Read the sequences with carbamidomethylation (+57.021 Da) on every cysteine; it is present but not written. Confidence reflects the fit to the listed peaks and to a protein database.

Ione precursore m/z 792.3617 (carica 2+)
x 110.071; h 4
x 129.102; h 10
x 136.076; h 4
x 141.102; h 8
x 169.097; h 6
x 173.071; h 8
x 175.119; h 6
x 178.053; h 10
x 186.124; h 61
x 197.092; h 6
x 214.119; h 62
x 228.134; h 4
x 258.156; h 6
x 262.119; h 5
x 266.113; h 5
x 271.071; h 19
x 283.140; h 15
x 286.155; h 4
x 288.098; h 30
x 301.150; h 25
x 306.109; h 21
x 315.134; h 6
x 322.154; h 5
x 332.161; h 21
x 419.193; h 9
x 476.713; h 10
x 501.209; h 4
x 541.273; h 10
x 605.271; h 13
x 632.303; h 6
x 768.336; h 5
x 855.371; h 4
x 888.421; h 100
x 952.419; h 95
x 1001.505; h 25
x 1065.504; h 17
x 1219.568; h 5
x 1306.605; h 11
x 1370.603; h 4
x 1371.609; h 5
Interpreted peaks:
* 175.119 = y1+
* 322.154 = y2+
* 605.271 = y5+
* 768.336 = y6+
* 855.371 = y7+
* 952.419 = y8+
* 476.713 = y8++
* 1065.504 = y9+
* 1370.603 = y11+
* 214.119 = b2+
* 301.150 = b3+
* 632.303 = b5+
* 258.156 = y2-CH4SO+
* 541.273 = y5-CH4SO+
* 888.421 = y8-CH4SO+
* 1001.505 = y9-CH4SO+
* 1219.568 = y10-CH4SO+
* 1306.605 = y11-CH4SO+
* 197.092 = b2-NH3+
* 283.140 = b3-H2O+
* 501.209 = b4-H2O+
* 186.124 = a2+
* 288.098 = internal-SW(diox)-H2O
* 306.109 = internal-SW(diox)
* 332.161 = internal-W(diox)L
* 419.193 = internal-SW(diox)L
* 136.076 = imm. Y
* 1371.609 = y11+ M+1
Interpretation: NVSW(diox)LPSYGPEM(ox)R (good)
Matched intensity: 87%; Bond coverage: 9 of 12; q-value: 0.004; Protein match: Pyruvate/ketoisovalerate oxidoreductase, catalytic domain-containing protein (Cthe_0864, A3DDR9); Protein's organism: Acetivibrio thermocellus; Observed mass: 1582.709 Da

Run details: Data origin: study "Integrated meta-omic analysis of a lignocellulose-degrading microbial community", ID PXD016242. Sample details: organism: SEM1b microbial consortium (Ruminiclostridium thermocellum, Coprothermobacter proteolyticus, Methanothermobacter thermautotrophicus and others); material: cells from culture; medium: spruce cellulose medium; time: 13 h. Protein cleavage by trypsin. Precursors were fragmented using HCD; instrument: Q Exactive.